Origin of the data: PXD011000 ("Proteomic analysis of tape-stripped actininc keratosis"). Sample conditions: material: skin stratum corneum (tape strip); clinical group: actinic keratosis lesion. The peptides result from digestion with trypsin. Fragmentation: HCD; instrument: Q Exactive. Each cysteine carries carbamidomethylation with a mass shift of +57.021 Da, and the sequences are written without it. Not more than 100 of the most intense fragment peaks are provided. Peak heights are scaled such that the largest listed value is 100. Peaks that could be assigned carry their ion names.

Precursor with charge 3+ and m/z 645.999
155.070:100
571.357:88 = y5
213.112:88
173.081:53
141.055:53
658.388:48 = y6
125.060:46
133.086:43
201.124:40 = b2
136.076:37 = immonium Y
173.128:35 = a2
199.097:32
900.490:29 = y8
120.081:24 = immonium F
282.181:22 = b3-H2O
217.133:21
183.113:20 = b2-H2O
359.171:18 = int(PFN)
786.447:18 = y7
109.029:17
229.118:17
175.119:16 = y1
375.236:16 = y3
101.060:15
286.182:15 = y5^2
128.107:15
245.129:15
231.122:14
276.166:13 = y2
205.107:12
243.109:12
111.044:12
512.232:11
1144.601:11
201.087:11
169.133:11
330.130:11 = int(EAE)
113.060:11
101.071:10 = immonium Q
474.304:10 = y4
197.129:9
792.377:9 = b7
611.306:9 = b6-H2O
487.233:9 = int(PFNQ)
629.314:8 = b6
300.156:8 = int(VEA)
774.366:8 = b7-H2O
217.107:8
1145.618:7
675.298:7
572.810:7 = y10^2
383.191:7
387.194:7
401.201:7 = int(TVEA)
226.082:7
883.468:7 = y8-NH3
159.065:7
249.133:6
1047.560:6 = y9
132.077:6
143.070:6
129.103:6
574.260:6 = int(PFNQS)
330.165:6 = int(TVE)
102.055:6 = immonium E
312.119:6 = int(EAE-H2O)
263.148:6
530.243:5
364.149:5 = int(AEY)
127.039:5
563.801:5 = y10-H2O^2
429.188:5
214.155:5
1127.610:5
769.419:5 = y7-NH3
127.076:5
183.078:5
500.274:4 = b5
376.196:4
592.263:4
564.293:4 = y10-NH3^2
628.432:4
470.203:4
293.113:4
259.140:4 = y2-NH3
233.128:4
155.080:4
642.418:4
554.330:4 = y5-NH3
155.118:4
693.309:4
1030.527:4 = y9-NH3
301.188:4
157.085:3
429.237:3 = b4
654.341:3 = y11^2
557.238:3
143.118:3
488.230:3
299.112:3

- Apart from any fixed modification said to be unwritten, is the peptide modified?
  Negative.

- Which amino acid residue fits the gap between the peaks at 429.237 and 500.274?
  The gap is 71.037, which matches alanine (A), residue mass 71.037.

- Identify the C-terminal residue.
  Arginine, symbol R.

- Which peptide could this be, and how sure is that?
  VTVEAEYPFNQSPVVTR
Assignment confidence: very strong

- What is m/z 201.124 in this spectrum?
  The peak at m/z 201.124 belongs to b2, i.e. the first 2 residues (VT), charge 1+.

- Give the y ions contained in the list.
  y1, y2, y3, y4, y5, y6, y7, y8, y9, y10 and y11.

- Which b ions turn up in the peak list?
  b2, b4, b5, b6 and b7.

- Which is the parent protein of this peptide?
  Secreted Ly-6/uPAR-related protein 1 (SLURP1, P55000), residues 55 to 71.